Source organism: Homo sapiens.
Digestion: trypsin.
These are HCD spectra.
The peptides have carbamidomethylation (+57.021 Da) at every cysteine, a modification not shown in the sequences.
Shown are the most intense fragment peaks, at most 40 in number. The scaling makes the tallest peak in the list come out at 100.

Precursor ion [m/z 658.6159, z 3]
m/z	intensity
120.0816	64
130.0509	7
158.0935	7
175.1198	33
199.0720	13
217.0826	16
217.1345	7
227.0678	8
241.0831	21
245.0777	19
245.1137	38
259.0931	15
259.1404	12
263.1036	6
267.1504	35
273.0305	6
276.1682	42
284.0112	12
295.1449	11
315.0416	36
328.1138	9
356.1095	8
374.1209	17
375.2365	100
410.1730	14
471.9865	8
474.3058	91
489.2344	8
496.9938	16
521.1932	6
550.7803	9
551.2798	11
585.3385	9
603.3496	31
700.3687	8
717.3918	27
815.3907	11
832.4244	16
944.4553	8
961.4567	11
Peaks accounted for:
175.12,y1 +R
276.17,y2 +T
375.24,y3 +V
474.31,y4 +V
603.35,y5 +E
717.39,y6 +N
832.42,y7 +D
961.46,y8 +E
295.14,b2 +FF
410.17,b3 +D
158.09,y1-NH3
259.14,y2-NH3
585.34,y5-H2O
700.37,y6-NH3
815.39,y7-NH3
267.15,a2
199.07,internal ES-H2O
217.08,internal ES
227.07,internal DE-H2O
241.08,internal EE-H2O
245.08,internal DE
259.09,internal EE
263.10,internal FD
356.11,internal DEE-H2O
374.12,internal DEE
521.19,internal FDEE
120.08,F immonium
Best match: FFDEESEEEDNEVVTR
Match probability: 0.99
Modifications: none
Formula: C83H120N20O36
Monoisotopic mass: 1972.8174 Da
Explained intensity: 79%
Source protein: Outer dynein arm-docking complex subunit 3 (ODAD3, A5D8V7)
Observed mass: 1972.826 Da